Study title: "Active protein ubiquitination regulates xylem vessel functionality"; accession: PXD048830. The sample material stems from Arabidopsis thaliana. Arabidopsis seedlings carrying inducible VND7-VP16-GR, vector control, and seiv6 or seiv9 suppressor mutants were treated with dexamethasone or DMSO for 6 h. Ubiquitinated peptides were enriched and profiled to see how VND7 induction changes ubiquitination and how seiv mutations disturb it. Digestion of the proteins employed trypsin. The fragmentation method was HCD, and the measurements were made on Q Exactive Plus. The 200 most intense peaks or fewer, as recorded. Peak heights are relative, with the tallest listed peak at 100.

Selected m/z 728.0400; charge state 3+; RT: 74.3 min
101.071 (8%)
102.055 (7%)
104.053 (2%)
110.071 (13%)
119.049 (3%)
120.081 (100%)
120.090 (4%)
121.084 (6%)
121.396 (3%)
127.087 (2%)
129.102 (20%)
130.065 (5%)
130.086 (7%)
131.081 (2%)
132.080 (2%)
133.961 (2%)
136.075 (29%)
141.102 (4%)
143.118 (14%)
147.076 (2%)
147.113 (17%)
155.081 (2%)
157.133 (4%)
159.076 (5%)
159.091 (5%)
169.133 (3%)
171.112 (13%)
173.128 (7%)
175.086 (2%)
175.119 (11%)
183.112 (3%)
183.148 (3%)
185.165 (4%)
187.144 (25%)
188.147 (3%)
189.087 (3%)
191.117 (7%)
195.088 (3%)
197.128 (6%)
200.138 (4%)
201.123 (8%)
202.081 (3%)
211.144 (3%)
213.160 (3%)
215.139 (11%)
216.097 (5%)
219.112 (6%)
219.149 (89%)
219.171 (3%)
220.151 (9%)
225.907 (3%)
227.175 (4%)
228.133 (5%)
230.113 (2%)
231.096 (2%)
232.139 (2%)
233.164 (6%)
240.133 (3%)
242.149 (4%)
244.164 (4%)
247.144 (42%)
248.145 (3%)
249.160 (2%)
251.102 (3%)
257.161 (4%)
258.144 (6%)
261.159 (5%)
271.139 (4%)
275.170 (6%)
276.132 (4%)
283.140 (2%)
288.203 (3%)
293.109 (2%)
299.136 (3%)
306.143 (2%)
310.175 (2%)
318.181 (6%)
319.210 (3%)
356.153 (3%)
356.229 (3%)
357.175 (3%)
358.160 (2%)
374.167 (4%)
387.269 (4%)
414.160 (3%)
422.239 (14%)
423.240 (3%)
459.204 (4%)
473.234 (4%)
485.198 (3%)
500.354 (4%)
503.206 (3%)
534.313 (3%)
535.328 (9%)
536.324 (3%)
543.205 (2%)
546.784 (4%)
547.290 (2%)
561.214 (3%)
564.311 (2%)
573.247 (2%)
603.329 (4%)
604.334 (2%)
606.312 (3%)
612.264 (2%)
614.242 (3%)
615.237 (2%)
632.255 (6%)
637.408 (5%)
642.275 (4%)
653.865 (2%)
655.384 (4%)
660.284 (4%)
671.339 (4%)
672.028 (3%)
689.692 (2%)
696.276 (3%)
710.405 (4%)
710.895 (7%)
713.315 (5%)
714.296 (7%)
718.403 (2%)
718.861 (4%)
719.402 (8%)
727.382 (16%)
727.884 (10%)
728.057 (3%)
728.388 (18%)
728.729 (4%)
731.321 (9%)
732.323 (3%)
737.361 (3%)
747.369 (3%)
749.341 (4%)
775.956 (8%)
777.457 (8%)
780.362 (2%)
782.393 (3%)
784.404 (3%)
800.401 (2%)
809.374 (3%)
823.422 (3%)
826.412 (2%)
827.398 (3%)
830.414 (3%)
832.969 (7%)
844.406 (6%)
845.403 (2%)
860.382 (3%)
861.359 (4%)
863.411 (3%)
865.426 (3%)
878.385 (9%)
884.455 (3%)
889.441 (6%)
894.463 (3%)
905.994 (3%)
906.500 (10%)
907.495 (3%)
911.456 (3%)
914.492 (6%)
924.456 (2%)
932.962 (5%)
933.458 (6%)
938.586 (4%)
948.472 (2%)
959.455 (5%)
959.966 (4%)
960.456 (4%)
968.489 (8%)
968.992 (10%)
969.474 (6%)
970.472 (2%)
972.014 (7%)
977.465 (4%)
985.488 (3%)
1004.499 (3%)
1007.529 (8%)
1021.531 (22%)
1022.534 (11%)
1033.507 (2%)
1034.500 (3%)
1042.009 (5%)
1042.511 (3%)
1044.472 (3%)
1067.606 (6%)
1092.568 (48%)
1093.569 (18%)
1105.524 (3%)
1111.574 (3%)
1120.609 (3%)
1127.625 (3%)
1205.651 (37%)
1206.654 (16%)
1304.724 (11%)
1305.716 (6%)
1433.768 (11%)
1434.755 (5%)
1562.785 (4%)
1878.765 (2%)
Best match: VFASNTEEVIADEK(gg)LFQK (very strong)
Calculated mass: 2181.0954 Da
Precursor neutral mass: 2181.098 Da
Order taken from the database: N5-T6
Peaks accounted for:
- 120.08: immonium F
- 219.15: a2
- 1092.57: y8
- 247.14: b2
- 1205.65: y9
- 1021.53: y7
- 129.10: y1-H2O
- 1093.57: y8 isotope
- 147.11: y1
- 1206.65: y9 isotope
- 422.24: y3
- 1304.72: y10
- 1433.77: y11
- 1022.53: y7 isotope
- 968.99: y16++ isotope
- 906.50: y6
- 220.15: a2 isotope
- 731.32: b7-H2O
- 535.33: y4
- 878.39: b8
- 968.49: y16++
- 101.07: immonium Q
- 777.46: y5
- 102.06: immonium E
- 130.09: y1-NH3
- 191.12: FA-CO internal
- 275.17: y2
- 933.46: y15++ isotope
- 121.08: immonium F isotope
- 318.18: b3
- 219.11: FA internal
- 233.16: LF-CO internal
- 258.14: y2-NH3
- 889.44: y14++
- 932.96: y15++
- 959.46: b9-H2O
- 261.16: LF internal
- 159.08: AS internal
- 216.10: NT internal
- 1042.01: y17++
- 861.36: b8-NH3
- 185.17: VI-CO internal
- 977.47: b9
- 1562.79: y12
- 546.78: y8++
- 749.34: b7
- 603.33: y9++
- 257.16: y2-H2O
- 960.46: b9-H2O isotope
- 276.13: FQ internal
- 374.17: ASNT internal
- 823.42: y13-H2O++
- 423.24: y3 isotope
- 1004.50: y7-NH3
- 356.23: K(gg)L internal
- 248.15: b2 isotope
- 860.38: b8-H2O
- 202.08: SN internal
- 213.16: VI internal
- 1042.51: y17++ isotope
- 732.32: b7-H2O isotope
- 924.46: y15-NH3++
- 358.16: EEV internal
- 306.14: FAS internal
- 131.08: AS-CO internal
- 231.10: TE internal
- 1033.51: y17-NH3++
- 547.29: y8++ isotope